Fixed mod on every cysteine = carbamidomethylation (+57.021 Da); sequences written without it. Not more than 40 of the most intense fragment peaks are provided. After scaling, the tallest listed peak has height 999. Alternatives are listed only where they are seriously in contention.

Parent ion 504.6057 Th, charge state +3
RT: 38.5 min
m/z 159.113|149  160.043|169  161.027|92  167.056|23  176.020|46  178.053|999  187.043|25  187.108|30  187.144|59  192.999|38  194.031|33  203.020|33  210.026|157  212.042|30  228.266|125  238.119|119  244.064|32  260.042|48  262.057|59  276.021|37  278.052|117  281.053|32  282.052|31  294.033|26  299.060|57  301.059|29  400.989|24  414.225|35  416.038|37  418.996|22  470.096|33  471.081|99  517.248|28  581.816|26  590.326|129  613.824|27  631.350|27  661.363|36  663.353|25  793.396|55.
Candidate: SVVLM[+15.9949]SHLGRPDGK (confidence 60%); or something else (confidence 40%)
Annotated peaks:
m/z 159.113|149 [a2]  160.043|169 [?]  161.027|92 [?]  167.056|23 [?]  176.020|46 [?]  178.053|999 [?]  187.043|25 [?]  187.108|30 [b2]  187.144|59 [?]  192.999|38 [?]  194.031|33 [?]  203.020|33 [?]  210.026|157 [?]  212.042|30 [?]  228.266|125 [?]  238.119|119 [?]  244.064|32 [?]  260.042|48 [?]  262.057|59 [?]  276.021|37 [?]  278.052|117 [?]  281.053|32 [?]  282.052|31 [?]  294.033|26 [?]  299.060|57 [?]  301.059|29 [?]  400.989|24 [?]  414.225|35 [?]  416.038|37 [?]  418.996|22 [?]  470.096|33 [?]  471.081|99 [?]  517.248|28 [?]  581.816|26 [y11-CH4SO^2+]  590.326|129 [?]  613.824|27 [y11^2+]  631.350|27 [y12-CH4SO^2+]  661.363|36 [?]  663.353|25 [y12^2+]  793.396|55 [?].

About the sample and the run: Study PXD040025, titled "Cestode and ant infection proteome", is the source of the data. This sample is of Temnothorax nylanderi origin. Cleavage enzyme: trypsin. Mass spectrometer: Q Exactive HF. Fragmentation method: HCD.